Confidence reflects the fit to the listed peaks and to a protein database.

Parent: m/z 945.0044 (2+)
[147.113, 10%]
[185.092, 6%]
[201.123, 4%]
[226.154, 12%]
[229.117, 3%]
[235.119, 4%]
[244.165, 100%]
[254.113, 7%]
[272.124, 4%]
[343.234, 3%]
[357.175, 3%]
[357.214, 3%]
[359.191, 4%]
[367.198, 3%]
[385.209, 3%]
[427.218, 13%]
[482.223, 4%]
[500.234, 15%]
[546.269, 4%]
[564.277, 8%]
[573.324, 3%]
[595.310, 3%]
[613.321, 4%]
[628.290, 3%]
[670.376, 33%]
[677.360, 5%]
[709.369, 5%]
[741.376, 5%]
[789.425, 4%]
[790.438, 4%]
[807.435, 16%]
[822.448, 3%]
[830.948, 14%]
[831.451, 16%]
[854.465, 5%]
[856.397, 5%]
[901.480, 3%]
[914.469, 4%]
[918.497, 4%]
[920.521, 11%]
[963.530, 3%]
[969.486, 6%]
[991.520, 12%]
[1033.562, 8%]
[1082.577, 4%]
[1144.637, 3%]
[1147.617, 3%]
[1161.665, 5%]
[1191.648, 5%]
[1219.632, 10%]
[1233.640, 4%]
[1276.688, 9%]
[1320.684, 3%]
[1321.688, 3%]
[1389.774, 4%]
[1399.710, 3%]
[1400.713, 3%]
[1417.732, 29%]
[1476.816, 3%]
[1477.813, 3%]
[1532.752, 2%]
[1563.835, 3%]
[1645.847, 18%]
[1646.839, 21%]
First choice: LDPSSLDQLLHPTLDPK
Match confidence: confident
Other candidates: none in contention
Modifications: none
Chemical formula: C84H137N21O28
Calculated mass: 1887.9942 Da
Precursor error: +0.0 ppm
Share of listed intensity explained: 82%
Backbone bonds with an ion: 15 of 16
Source protein: Pyruvate, phosphate dikinase (ppdK, Q6MNT6)
Residues: 397-413
Species: Bdellovibrio bacteriovorus
Order taken from the database: L1-D2
Interpreted peaks:
ion	m/z
y2+	244.17
y6+	670.38
b13+	1417.73
b15+ 13C	1646.84
b15+	1645.85
y15++ 13C	831.45
y7+	807.44
b5+	500.23
y15++	830.95
internal-PTLD	427.22
y2-H2O+	226.15
y8+	920.52
b11+	1219.63
y1+	147.11
y11+	1276.69
internal-PSS-H2O	254.11
internal-PS	185.09
b9+	969.49
b8+	856.40
b13++	709.37
y10+	1161.67
y12+	1389.77
b10+	1082.58
y7-H2O+	789.43
b5-H2O+	482.22
b6+	613.32
internal-PSS	272.12
internal-HP	235.12
a2+	201.12
y3+	359.19
y10-NH3+	1144.64
internal-PSSLDQ	628.29
y13+ 13C	1477.81
b6-H2O+	595.31
y13+	1476.82
b13-NH3+	1400.71
y14+	1563.84
internal-LDQ	357.18
internal-PSSL	385.21
b13-H2O+	1399.71
y5+	573.32
b2+	229.12

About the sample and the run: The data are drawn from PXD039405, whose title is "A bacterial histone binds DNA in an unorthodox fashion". The sample: organism: Bdellovibrio bacteriovorus; material: cells; extract: whole cell extract; method: Q Exactive, HCD, 120 min gradient. Digestion protease: trypsin. The fragments were produced by HCD.